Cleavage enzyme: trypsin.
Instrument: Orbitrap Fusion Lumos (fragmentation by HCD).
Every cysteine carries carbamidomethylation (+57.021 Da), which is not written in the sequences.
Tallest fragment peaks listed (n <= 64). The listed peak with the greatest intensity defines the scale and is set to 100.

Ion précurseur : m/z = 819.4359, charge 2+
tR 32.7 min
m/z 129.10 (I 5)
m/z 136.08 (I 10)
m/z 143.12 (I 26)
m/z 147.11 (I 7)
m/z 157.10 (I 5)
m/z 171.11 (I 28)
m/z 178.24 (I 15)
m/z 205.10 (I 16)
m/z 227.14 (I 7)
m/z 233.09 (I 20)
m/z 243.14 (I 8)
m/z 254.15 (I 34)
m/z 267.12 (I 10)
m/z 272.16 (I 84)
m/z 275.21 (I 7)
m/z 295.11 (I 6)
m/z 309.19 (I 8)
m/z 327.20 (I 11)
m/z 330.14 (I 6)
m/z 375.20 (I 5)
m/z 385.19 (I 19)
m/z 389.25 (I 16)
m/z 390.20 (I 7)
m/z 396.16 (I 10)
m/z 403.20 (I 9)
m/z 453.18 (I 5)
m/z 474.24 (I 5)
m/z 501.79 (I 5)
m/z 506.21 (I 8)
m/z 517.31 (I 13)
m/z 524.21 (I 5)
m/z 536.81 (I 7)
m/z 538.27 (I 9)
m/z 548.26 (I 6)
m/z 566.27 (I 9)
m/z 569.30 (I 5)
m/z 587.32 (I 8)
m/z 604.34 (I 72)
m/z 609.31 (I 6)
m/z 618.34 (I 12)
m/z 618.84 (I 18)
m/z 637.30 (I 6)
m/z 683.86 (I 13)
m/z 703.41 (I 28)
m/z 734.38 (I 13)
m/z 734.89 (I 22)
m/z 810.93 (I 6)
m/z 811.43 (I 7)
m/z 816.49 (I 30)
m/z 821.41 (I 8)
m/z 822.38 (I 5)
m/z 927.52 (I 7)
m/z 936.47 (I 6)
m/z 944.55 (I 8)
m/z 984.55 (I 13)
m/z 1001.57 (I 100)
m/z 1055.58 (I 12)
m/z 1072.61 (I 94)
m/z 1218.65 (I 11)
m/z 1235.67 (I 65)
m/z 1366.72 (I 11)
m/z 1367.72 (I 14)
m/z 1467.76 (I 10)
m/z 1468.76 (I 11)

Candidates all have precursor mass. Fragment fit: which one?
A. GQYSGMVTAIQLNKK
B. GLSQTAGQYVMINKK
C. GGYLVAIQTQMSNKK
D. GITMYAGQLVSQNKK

Answer D: GITMYAGQLVSQNKK. Compare the matched b and y ions: 3 for A, 6 for B, 3 for C and 23 for D.

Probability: 99%
Identified fragments: 129.10 is y1-18; 136.08 is Imm-Y; 143.12 is a2; 147.11 is y1; 171.11 is b2; 205.10 is int TM-28; 233.09 is int TM; 243.14 is int NK; 254.15 is b3-18; 267.12 is int MY-28; 272.16 is b3; 275.21 is y2; 295.11 is int MY; 330.14 is int SQN; 375.20 is a4; 385.19 is b4-18; 389.25 is y3; 396.16 is int TMY; 403.20 is b4; 517.31 is y4; 536.81 is y10(2+); 538.27 is a5; 548.26 is b5-18; 566.27 is b5; 587.32 is y5-17; 604.34 is y5; 609.31 is a6; 618.34 is y11(2+); 618.84 is y11(2+)+i; 637.30 is b6; 683.86 is y12(2+); 703.41 is y6; 734.38 is y13(2+); 734.89 is y13(2+)+i; 816.49 is y7; 822.38 is b8; 927.52 is y8-17; 944.55 is y8; 984.55 is y9-17; 1001.57 is y9; 1055.58 is y10-17; 1072.61 is y10; 1218.65 is y11-17; 1235.67 is y11; 1366.72 is y12; 1367.72 is y12+i; 1467.76 is y13; 1468.76 is y13+i